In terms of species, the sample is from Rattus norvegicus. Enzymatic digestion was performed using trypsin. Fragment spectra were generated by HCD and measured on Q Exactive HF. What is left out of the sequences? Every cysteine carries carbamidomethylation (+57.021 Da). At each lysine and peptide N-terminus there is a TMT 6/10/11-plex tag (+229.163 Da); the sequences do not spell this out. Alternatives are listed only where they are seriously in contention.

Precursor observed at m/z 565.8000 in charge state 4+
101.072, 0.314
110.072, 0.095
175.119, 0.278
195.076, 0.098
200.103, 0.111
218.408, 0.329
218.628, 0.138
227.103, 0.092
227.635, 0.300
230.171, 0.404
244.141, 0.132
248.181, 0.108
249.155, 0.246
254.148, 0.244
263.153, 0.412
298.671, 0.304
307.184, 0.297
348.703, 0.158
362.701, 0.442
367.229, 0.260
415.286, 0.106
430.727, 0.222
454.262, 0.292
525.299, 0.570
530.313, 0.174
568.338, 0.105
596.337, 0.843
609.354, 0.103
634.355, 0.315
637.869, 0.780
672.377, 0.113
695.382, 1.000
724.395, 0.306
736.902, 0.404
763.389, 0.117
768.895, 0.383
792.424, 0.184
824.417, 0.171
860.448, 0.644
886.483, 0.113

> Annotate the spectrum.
[(175.119, "y1 +R"), (634.355, "y6"), (763.389, "y7 +E"), (860.448, "y8 +P"), (430.727, "y8 2+"), (609.354, "y9 2+ +K"), (637.869, "y10 2+ +G"), (695.382, "y11 2+ +N(+0.98)"), (768.895, "y12 2+ +M(+15.99)"), (367.229, "b1 +H"), (454.262, "b2 +S"), (227.635, "b2 2+"), (525.299, "b3 +A"), (263.153, "b3 2+"), (596.337, "b4 +A"), (298.671, "b4 2+"), (724.395, "b5 +Q"), (362.701, "b5 2+"), (736.902, "y12-CH4SO 2+"), (824.417, "y13-NH3 2+"), (218.628, "b2-H2O 2+"), (254.148, "b3-H2O 2+"), (568.338, "a4"), (200.103, "int AQ"), (227.103, "int PE"), (415.286, "int GK"), (530.313, "int N(+0.98)GK"), (101.072, "imm. Q"), (110.072, "imm. H"), (230.171, "whole tag")]

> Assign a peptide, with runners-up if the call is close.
{"HSAAQM(+15.99)N(+0.98)GKPESSSVVR": "99%"}